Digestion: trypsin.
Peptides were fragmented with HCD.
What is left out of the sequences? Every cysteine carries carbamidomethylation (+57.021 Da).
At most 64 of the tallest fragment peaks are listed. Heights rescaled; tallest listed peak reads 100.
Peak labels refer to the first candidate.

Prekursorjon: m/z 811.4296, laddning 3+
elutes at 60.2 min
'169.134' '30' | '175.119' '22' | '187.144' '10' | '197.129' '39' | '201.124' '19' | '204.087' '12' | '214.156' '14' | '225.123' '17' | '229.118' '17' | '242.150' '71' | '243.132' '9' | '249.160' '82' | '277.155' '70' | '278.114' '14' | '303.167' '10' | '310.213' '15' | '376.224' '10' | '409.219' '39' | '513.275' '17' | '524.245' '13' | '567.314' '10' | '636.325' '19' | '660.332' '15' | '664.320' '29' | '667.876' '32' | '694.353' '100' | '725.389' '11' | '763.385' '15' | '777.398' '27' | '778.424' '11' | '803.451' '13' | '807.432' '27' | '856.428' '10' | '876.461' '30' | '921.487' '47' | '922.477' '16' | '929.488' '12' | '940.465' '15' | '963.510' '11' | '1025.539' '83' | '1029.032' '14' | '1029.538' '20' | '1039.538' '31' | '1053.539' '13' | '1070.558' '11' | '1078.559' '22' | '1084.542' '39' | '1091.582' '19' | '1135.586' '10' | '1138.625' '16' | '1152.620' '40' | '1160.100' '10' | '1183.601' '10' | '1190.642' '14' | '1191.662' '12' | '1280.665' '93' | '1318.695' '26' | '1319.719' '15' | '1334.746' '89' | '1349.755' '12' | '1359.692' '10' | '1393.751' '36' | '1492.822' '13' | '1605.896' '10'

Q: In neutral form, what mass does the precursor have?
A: In daltons, 2431.267, from (m/z − 1.00728) × 3.

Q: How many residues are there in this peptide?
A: Its length is 21 residues.

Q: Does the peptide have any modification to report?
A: No modification to report.

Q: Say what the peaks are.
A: 175.119 is y1, 409.219 is y3, 524.245 is y4, 694.353 is y6, 807.432 is y7, 921.487 is y8, 1084.542 is y9, 1183.601 is y10, 1280.665 is y11, 1393.751 is y12, 1492.822 is y13, 929.488 is y16++, 1029.032 is y18++, 1078.559 is y19++, 1160.100 is y20++, 277.155 is b2, 376.224 is b3, 940.465 is b8, 1039.538 is b9, 1152.620 is b10, 1135.586 is b10-NH3, 249.160 is a2, 169.134 is internal-PV-CO, 197.129 is internal-PV, 201.124 is internal-LD-CO, 229.118 is internal-LD, 278.114 is internal-YN, 310.213 is internal-VLP, 1029.538 is y18++ isotope

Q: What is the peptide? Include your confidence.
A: IYVAQNNHVLPVYNLGLDAYR
Probability: 99%
Lower-ranked matches: none